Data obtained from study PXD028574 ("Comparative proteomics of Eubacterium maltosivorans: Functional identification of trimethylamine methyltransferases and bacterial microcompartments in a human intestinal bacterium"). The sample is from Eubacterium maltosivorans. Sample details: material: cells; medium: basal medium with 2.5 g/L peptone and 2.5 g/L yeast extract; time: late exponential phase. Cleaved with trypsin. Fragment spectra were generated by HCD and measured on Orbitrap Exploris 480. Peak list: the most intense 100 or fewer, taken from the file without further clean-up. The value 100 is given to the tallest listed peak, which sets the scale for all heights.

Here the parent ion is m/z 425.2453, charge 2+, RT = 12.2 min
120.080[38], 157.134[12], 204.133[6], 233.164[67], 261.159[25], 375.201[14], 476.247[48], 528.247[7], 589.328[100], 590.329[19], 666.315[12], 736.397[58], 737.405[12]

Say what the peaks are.
204.133 (y2), 375.201 (y4), 476.247 (y5), 736.397 (y7), 261.159 (b2), 589.328 (b5), 233.164 (a2), 120.080 (Imm-F), 590.329 (b5 isotope), 737.405 (y7 isotope)

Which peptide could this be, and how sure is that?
{"IFITNGGK": 0.99}

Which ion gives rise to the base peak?
At m/z 589.328 the ion is b5, which denotes the first 5 residues (IFITN), charge 1+.